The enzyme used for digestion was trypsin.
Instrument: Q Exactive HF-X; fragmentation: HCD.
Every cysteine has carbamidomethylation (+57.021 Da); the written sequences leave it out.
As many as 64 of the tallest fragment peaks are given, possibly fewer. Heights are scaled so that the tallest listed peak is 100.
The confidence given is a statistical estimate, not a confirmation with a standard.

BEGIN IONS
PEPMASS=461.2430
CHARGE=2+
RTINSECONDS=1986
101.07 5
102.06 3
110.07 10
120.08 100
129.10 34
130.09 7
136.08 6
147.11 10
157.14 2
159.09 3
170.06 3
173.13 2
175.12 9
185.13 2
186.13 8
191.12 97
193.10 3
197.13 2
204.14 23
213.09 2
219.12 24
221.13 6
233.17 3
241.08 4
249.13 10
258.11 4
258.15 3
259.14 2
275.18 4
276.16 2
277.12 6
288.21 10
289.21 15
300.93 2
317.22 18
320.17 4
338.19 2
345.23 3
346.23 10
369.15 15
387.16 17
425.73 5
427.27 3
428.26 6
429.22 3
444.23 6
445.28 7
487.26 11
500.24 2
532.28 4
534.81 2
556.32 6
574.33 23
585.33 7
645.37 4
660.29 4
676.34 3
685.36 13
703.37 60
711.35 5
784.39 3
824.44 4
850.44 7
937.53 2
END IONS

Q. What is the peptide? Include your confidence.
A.
#1 AFEEQIGK (very high)

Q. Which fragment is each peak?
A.
imm(Q)	101.07
imm(E)	102.06
imm(F)	120.08
y1-H2O	129.10
y1-NH3	130.09
y1	147.11
y2-H2O	186.13
a2	191.12
y2	204.14
b2	219.12
int FE-CO	249.13
int EQ	258.11
int FE	277.12
y3	317.22
a3	320.17
int EEQ-H2O	369.15
int EEQ	387.16
y7^2	425.73
y4-H2O	427.27
y4-NH3	428.26
y4	445.28
int EEQI	500.24
y5-H2O	556.32
y5	574.33
y6-H2O	685.36
y6	703.37
y7	850.44

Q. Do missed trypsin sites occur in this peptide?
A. None.

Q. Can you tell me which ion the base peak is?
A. The identity of the m/z 120.08 peak is imm(F): the immonium ion of phenylalanine.

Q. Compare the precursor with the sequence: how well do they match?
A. The error is +12.0 ppm relative to the theoretical m/z of 461.2374.

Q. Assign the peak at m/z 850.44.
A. m/z 850.44 corresponds to y7, i.e. the last 7 residues (FEEQIGK), charge 1+.